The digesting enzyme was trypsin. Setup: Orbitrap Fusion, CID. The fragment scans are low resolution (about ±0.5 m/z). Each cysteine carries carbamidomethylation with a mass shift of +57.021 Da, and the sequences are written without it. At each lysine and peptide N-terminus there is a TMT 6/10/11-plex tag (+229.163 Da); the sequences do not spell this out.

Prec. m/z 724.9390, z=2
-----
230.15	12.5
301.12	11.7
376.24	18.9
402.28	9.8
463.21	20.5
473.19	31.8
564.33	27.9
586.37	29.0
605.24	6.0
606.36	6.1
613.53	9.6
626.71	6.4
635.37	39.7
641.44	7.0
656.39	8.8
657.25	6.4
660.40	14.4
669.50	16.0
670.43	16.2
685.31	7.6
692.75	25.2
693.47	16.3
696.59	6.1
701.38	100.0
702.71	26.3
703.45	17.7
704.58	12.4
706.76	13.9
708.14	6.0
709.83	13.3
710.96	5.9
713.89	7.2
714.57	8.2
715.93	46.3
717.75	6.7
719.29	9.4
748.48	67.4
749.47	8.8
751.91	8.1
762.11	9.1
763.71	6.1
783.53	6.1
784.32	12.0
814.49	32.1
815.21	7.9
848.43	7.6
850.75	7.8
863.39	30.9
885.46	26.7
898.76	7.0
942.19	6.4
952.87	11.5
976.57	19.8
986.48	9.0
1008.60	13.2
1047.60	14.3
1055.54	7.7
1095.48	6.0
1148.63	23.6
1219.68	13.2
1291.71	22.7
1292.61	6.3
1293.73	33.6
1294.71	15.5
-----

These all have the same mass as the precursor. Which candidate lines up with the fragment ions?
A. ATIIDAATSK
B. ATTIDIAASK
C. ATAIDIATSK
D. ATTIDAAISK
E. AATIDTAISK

C

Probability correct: 99%
Peak identities:
b1: 301.12
y1: 376.24
b2: 402.28
y2: 463.21
b3: 473.19
y3: 564.33
b4: 586.37
y4: 635.37
b5: 701.38
precursor-H2O^2+: 715.93
y5: 748.48
y5 iso1: 749.47
b6: 814.49
y6: 863.39
b7: 885.46
y7: 976.57
b8: 986.48
y8: 1047.60
b9-H2O: 1055.54
y9: 1148.63